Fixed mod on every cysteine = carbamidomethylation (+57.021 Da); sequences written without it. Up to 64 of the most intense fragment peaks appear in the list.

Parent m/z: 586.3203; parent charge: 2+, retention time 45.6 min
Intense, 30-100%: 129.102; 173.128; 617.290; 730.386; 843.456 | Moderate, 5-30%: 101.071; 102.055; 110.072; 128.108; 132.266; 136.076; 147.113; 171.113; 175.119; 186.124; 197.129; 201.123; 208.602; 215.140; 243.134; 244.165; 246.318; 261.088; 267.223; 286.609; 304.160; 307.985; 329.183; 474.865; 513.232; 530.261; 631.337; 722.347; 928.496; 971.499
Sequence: SLQLLSPEER
Est. probability: 0.99
Mods: none
Chemical formula: C50H86N14O18
Precursor error: +1.4 ppm
Matched intensity: 50%
Cleavages seen: 7 of 9
Protein match: Adenylyltransferase and sulfurtransferase MOCS3 (MOCS3, O95396)
Position in protein: 326-335
Neutral mass: 1170.626 Da
Residues the ladder does not order: S1-L2, P7-E8
Fragment matches: 175.119 -> y1 +R; 304.160 -> y2 +E; 530.261 -> y4 +PE; 617.290 -> y5 +S; 730.386 -> y6 +L; 843.456 -> y7 +L; 971.499 -> y8 +Q; 201.123 -> b2 +SL; 329.183 -> b3 +Q; 513.232 -> y4-NH3; 173.128 -> a2; 101.071 -> imm(Q); 102.055 -> imm(E)

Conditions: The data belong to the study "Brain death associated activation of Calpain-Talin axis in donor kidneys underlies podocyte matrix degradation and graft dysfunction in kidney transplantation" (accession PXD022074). This sample is of Homo sapiens origin. Experimental condition: run type: fraction series; material: kidney cortex biopsy, pooled; fraction: gel slice 14. Proteolysis: trypsin. Recorded on Q Exactive HF.